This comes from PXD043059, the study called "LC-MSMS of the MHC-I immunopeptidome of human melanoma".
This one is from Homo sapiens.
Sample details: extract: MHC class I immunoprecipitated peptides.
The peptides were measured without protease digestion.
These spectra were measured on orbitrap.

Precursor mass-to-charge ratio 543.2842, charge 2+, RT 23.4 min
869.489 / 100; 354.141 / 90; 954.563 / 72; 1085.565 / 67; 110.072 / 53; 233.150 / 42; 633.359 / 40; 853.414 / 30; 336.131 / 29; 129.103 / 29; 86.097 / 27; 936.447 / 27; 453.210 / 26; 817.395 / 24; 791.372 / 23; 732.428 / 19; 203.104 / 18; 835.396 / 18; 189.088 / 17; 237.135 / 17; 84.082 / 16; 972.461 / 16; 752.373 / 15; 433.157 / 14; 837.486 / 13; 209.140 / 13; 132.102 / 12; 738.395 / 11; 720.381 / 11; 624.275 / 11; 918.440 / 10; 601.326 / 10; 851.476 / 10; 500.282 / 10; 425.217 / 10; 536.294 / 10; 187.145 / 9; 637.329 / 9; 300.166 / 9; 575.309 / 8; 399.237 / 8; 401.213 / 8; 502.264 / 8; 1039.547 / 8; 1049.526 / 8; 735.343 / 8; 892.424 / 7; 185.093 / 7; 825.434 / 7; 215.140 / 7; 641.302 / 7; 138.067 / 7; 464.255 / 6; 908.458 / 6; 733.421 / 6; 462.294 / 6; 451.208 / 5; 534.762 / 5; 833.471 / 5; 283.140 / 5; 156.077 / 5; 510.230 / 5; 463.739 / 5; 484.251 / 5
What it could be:
1) SEHVGNKTTI: confident, 99%
Modified residues: none
Molecular formula: C45H76N14O17
Error: +2.4 ppm
Intensity explained: 65%
Backbone bonds with an ion: 8 of 9
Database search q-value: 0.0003
Protein match: Lactosylceramide alpha-2,3-sialyltransferase (ST3GAL5, Q9UNP4)
Location: 231-240
Observed mass: 1084.554 Da
Order not fixed by the main ion series: S1-E2
What each peak is: 132.102 y1 | 233.150 y2 | 462.294 y4 | 633.359 y6 | 732.428 y7 | 869.489 y8 | 354.141 b3 | 453.210 b4 | 510.230 b5 | 624.275 b6 | 752.373 b7 | 853.414 b8 | 215.140 y2-H2O | 851.476 y8-H2O | 336.131 b3-H2O | 735.343 b7-NH3 | 936.447 b9-H2O | 189.088 a2 | 425.217 a4 | 1085.565 precursor | 185.093 int. TT-H2O | 203.104 int. TT | 209.140 int. HV-CO | 237.135 int. HV | 300.166 int. GNK | 399.237 int. VGNK | 401.213 int. GNKT | 84.082 immonium K-NH3 | 86.097 immonium L/I | 110.072 immonium H